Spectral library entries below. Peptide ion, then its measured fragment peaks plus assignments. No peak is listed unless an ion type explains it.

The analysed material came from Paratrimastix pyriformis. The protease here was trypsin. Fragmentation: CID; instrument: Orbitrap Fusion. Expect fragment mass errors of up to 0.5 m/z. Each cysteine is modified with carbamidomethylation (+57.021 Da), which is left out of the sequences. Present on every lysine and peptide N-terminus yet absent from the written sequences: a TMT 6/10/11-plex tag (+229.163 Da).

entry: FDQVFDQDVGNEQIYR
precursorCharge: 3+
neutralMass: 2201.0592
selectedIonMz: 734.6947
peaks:
338.2 329 = y(2)
451.3 168 = y(3)
489.9 107 = y(8)++
579.4 223 = y(4)
603.9 152 = b(8)-H2O++
612.8 598 = b(8)++
620.2 141 = b(3)
662.3 521 = b(9)++
669.0 67 = y(11)++
690.9 180 = b(10)++
708.3 132 = y(5)
719.4 541 = b(4)
720.5 53 = b(4) isotope
812.4 350 = b(12)++
822.4 187 = y(6)
823.3 31 = y(6) isotope
862.4 212 = y(7)-NH3
866.5 476 = b(5)
867.9 107 = b(13)-H2O++ or b(13)-NH3++
879.4 1000 = y(7)
880.6 116 = y(7) isotope
913.6 26 = y(15)++
933.0 919 = b(14)++
978.6 202 = y(8)
979.6 28 = y(8) isotope
981.6 195 = b(6)
1014.8 211 = b(15)++
1093.7 112 = y(9)
1109.7 97 = b(7)
1221.8 23 = y(10)
1224.7 264 = b(8)
1225.6 37 = b(8) isotope
1323.8 129 = b(9)
1325.0 22 = b(9) isotope
1380.7 22 = b(10)
Reliability: very high, 99%

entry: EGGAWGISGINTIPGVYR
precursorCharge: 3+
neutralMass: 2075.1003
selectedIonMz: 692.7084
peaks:
338.2 94 = y(2)
451.0 153 = b(7)++
473.2 22 = b(3)
494.2 67 = y(4)
513.8 137 = b(9)-H2O++
522.7 29 = b(9)++
544.3 23 = b(4)
579.1 132 = b(10)++
591.3 789 = y(5)
592.4 303 = y(5) isotope
678.3 202 = b(12)-H2O++ or b(12)-NH3++
704.4 94 = y(6)
705.4 41 = y(6) isotope
730.3 63 = b(5)
731.4 33 = b(5) isotope
734.7 1000 = b(13)-H2O++
743.2 95 = b(13)++
787.3 62 = b(6)
792.0 26 = b(14)++
805.5 70 = y(7)
806.5 30 = y(7) isotope
870.4 103 = b(16)++
900.4 121 = b(7)
919.5 102 = y(8)
920.5 72 = y(8) isotope
987.6 46 = b(8)
988.5 31 = b(8) isotope
1044.6 80 = b(9)
1045.6 59 = b(9) isotope
1157.7 69 = b(10)
1158.7 50 = b(10) isotope
Reliability: very high, 99%

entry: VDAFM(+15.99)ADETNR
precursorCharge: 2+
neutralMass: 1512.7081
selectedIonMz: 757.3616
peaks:
390.4 158 = y(3)
444.2 705 = b(2)
519.2 936 = y(4)
662.4 174 = b(4)
748.6 1000 = prec-H2O++
995.5 671 = b(7)
1070.6 447 = y(9)
1124.7 170 = b(8)
1185.6 176 = y(10)
Reliability: very high, 99%

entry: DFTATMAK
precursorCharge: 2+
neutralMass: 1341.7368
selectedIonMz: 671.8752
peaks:
345.2 632 = b(1)
376.3 523 = y(1)
377.3 49 = y(1) isotope
447.3 511 = y(2)
464.2 206 = a(2)
492.2 386 = b(2)
565.2 79 = a(3)
575.4 60 = b(3)-H2O
578.3 450 = y(3)
593.3 572 = b(3)
594.4 124 = b(3) isotope
636.3 96 = a(4)
646.3 121 = b(4)-H2O
661.4 93 = y(4)-H2O
662.8 1000 = prec-H2O++
664.3 315 = b(4)
665.5 48 = b(4) isotope
679.4 407 = y(4)
680.4 47 = y(4) isotope
750.4 556 = y(5)
765.4 410 = b(5)
766.5 112 = b(5) isotope
851.5 614 = y(6)
852.6 53 = y(6) isotope
878.4 171 = b(6)-H2O
896.5 315 = b(6)
967.5 348 = b(7)
998.7 755 = y(7)
Reliability: very high, 99%